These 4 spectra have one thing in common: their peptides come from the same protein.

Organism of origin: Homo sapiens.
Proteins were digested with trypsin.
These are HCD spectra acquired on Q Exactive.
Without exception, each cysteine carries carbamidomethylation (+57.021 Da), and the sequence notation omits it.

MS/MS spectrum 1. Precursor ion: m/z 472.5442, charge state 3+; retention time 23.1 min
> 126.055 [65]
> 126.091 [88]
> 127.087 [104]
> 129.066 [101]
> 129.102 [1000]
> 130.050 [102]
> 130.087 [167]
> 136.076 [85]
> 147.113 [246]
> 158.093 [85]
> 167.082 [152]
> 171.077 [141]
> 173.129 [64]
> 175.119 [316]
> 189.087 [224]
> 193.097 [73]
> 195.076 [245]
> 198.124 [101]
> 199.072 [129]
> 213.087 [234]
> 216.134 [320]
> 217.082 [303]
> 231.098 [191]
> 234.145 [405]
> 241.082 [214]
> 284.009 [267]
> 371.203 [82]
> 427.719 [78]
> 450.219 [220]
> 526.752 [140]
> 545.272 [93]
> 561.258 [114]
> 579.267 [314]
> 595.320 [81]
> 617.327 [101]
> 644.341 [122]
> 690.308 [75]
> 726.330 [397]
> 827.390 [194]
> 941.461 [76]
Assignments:
y1+: 147.113
y2+: 234.145
y4+: 450.219
y5+: 579.267
y6+: 726.330
y7++: 427.719
y8+: 941.461
y1-H2O+: 129.102
y1-NH3+: 130.087
y2-H2O+: 216.134
y5-H2O+: 561.258
y9-H2O++: 526.752
b2-H2O+: 241.082
a2+: 231.098
Best hit: EESESKFESESK (firm)

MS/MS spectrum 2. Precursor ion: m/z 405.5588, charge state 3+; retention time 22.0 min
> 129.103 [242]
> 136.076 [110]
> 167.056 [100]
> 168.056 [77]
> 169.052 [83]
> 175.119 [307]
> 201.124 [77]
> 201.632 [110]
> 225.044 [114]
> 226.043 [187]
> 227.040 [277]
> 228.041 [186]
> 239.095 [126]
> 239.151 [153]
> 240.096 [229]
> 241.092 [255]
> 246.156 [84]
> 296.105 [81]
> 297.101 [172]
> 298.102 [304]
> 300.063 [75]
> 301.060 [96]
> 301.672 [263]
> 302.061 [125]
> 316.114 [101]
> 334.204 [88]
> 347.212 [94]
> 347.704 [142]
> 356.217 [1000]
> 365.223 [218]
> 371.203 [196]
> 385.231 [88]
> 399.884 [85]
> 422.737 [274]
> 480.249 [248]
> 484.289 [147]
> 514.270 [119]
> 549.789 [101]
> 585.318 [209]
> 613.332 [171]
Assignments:
y1+: 175.119
y2+: 246.156
y3++: 201.632
y5++: 301.672
y7++: 422.737
y8++: 480.249
b3+: 371.203
b4+: 484.289
b5+: 613.332
y3-NH3+: 385.231
y4-NH3+: 514.270
y9-NH3++: 549.789
b2-NH3+: 239.151
p-NH3+++: 399.884
Best hit: VRDLEAERAR (firm)

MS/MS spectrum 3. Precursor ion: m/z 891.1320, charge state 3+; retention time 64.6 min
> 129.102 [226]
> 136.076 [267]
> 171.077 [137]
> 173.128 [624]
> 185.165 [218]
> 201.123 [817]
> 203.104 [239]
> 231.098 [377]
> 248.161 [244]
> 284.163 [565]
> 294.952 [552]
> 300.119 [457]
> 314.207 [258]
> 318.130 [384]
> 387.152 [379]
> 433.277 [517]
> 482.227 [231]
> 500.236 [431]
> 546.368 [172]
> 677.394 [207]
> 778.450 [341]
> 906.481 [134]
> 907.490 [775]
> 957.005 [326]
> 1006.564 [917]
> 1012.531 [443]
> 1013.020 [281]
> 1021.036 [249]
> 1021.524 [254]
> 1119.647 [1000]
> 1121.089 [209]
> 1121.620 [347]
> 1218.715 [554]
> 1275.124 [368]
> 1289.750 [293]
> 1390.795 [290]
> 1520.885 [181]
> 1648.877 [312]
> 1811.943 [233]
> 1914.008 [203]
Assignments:
y2+: 248.161
y4+: 433.277
y5+: 546.368
y6+: 677.394
y7+: 778.450
y8+: 907.490
y9+: 1006.564
y10+: 1119.647
y11+: 1218.715
y12+: 1289.750
y13+: 1390.795
y15+: 1648.877
y16+: 1811.943
y16++: 906.481
y17++: 957.005
y18++: 1021.036
y20++: 1121.089
b2+: 201.123
y1-H2O+: 129.102
y18-NH3++: 1012.531
b3-H2O+: 284.163
b5-H2O+: 500.236
a2+: 173.128
internal TE-CO: 203.104
internal TE: 231.098
internal STE-H2O: 300.119
internal STE: 318.130
imm. Y: 136.076
Best hit: ISTESIQTYEETAVIVETMIGKTK (firm)

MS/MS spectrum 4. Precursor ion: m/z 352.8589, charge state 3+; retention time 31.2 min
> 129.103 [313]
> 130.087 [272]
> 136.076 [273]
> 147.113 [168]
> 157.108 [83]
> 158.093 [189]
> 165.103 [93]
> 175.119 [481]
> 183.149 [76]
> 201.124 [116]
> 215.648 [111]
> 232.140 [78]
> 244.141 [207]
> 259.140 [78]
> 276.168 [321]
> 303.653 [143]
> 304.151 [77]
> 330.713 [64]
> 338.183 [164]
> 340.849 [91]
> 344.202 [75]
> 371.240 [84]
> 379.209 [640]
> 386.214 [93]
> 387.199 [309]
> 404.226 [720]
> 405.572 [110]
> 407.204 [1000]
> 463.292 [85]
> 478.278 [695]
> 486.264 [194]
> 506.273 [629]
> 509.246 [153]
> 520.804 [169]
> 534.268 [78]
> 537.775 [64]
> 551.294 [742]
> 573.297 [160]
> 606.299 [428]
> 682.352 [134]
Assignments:
y1+: 175.119
y2+: 276.168
y3+: 404.226
y4+: 551.294
b2+: 244.141
b3+: 407.204
b4+: 506.273
y1-H2O+: 157.108
y1-NH3+: 158.093
y2-NH3+: 259.140
y3-H2O+: 386.214
y3-NH3+: 387.199
y4-NH3+: 534.268
a3+: 379.209
a4+: 478.278
imm. Y: 136.076
Best hit: RSYVFQTR (firm)

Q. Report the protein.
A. Filensin (BFSP1, Q12934).

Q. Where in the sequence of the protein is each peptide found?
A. RSYVFQTR (4-11), VRDLEAERAR (99-108), EESESKFESESK (406-417), ISTESIQTYEETAVIVETMIGKTK (631-654).

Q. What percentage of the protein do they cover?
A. The protein has 665 residues and they cover 54 of them (8%).